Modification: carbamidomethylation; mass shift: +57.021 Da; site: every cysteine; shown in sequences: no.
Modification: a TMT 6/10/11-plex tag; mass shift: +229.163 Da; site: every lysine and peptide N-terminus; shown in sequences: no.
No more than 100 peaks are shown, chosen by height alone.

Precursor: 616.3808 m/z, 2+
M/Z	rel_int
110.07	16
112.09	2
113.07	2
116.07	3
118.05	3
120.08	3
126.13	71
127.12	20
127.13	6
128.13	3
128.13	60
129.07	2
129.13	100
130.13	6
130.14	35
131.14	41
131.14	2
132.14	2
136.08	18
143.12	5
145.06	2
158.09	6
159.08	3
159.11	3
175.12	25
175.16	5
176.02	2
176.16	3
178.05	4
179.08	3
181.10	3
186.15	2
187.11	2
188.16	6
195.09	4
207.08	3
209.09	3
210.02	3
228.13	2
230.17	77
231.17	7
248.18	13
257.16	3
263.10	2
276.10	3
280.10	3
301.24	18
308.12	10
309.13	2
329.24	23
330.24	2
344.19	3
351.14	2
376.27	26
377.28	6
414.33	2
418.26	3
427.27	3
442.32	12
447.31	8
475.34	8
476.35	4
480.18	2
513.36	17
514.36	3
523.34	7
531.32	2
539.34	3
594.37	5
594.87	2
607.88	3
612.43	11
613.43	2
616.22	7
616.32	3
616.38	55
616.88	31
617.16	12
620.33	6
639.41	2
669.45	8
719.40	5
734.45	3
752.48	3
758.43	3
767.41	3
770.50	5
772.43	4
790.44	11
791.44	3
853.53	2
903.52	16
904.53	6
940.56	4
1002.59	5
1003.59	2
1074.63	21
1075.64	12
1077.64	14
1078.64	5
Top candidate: VIAVGTTSVR (prob. 99%)
Modifications: only the fixed ones
Molecular formula: C51[13C]4H99N14[15N]O16
Calculated monoisotopic mass: 1230.7499 Da
Precursor error: -2.3 ppm
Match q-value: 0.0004
Precursor neutral mass: 1230.747 Da
Residues whose order the peaks leave open: T7-V9
Peak labels: y1 at 175.12, y6 at 620.33, y7 at 719.40, y8 at 790.44, y9 at 903.52, b1 at 329.24, b2 at 442.32, b3 at 513.36, b4 at 612.43, b5 at 669.45, b6 at 770.50, y1-NH3 at 158.09, y2-NH3 at 257.16, y3-NH3 at 344.19, y8-H2O at 772.43, b6-H2O at 752.48, b7-H2O at 853.53, b8-H2O at 940.56, a1 at 301.24, a2 at 414.33, precursor++ at 616.38, internal AVG at 228.13, R-NH3 immonium at 112.09, tag ion at 230.17, reporter ion at 126.13, reporter ion at 127.12, reporter ion at 127.13, reporter ion at 128.13, reporter ion at 128.13, reporter ion at 129.13, reporter ion at 130.13, reporter ion at 130.14, reporter ion at 131.14, reporter ion at 131.14, reporter ion 13C at 132.14, tag ion 13C at 231.17, b1 13C at 330.24, b3 13C at 514.36, b4 13C at 613.43, precursor++ 13C at 616.88, y8 13C at 791.44, y9 13C at 904.53

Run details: For digestion, trypsin was used.